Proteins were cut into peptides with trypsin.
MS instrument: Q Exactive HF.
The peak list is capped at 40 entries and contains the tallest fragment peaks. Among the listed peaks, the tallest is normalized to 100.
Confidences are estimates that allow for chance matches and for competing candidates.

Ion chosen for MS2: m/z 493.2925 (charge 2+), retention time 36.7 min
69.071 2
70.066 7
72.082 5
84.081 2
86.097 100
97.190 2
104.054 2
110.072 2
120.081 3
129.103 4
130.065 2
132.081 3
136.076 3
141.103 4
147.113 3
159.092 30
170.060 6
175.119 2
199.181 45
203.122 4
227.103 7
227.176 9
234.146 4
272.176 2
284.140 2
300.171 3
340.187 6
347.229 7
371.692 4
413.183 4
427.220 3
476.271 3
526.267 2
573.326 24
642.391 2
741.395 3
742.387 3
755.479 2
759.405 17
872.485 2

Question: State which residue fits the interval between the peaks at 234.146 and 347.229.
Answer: Difference 113.083, in line with leucine or isoleucine (L/I) (residue mass 113.084).

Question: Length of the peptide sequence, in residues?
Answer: 8 residues in total.

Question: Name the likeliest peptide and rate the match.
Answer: IIWPELSK
Confidence: 99%

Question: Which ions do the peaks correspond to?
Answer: 70.066: imm. P | 84.081: imm. K-NH3 | 86.097: imm. L/I | 129.103: y1-H2O | 147.113: y1 | 159.092: imm. W | 199.181: a2 | 227.103: internal PE | 227.176: b2 | 234.146: y2 | 272.176: internal IW-CO | 284.140: internal WP | 300.171: internal IW | 340.187: internal PEL | 347.229: y3 | 371.692: y6-NH3²⁺ | 413.183: internal WPE | 427.220: internal PELS | 476.271: y4 | 526.267: internal IWPE | 573.326: y5 | 741.395: y6-H2O | 759.405: y6 | 872.485: y7

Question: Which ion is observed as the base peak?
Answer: mz=86.097; ion=imm. L/I; description=the immonium ion of leucine or isoleucine

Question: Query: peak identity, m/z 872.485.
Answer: Ion: y7. m/z: 872.485. Corresponds to the last 7 residues (IWPELSK), charge 1+.

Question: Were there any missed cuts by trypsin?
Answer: There are none.

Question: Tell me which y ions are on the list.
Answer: y1, y2, y3, y4, y5, y6 and y7.